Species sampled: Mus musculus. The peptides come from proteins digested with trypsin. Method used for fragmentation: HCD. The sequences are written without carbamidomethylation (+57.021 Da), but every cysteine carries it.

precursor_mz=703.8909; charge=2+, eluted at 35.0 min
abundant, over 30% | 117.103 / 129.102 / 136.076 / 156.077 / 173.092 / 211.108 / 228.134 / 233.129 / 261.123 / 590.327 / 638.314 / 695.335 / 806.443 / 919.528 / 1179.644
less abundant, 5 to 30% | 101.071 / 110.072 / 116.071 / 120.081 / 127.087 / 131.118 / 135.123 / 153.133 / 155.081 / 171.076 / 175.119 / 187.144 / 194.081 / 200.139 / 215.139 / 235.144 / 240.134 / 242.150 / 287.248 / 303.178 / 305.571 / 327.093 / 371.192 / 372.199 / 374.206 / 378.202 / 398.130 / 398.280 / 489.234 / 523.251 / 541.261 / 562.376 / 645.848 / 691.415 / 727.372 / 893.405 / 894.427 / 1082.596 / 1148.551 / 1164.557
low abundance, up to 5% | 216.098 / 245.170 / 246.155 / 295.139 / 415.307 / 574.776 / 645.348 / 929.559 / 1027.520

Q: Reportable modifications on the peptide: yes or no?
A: Yes: a heavy SILAC label on K10 and a heavy SILAC label on K11.

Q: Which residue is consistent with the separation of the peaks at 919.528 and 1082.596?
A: The distance between the peaks is 163.068, which fits the residue mass of tyrosine (Y), 163.063.

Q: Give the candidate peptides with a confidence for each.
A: VQPYLDEFQK(+6.02)K(+6.02) (very strong)

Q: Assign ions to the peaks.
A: y9 = 1179.64, b2 = 228.13, b2-NH3 = 211.11, internal PY-CO = 233.13, y9++ = 590.33, Y immonium = 136.08, y7 = 919.53, internal PY = 261.12, y6 = 806.44, y1-H2O = 135.12, y8 = 1082.60, y5 = 691.42, y4 = 562.38, y10-NH3++ = 645.85, internal PYLD = 489.23, y1 = 153.13, F immonium = 120.08, Q immonium = 101.07, a2 = 200.14, y2 = 287.25, y3-NH3 = 398.28, internal PYL = 374.21, y10-H2O++ = 645.35, y3 = 415.31

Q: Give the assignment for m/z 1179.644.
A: m/z 1179.644 is labelled y9, which refers to the last 9 residues (PYLDEFQKK), charge 1+.

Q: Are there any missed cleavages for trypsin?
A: None.

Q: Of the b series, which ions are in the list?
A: b2.

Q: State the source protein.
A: Apolipoprotein A-I (Apoa1, Q00623), residues 120 to 130 (other genes whose proteins hold it: 1).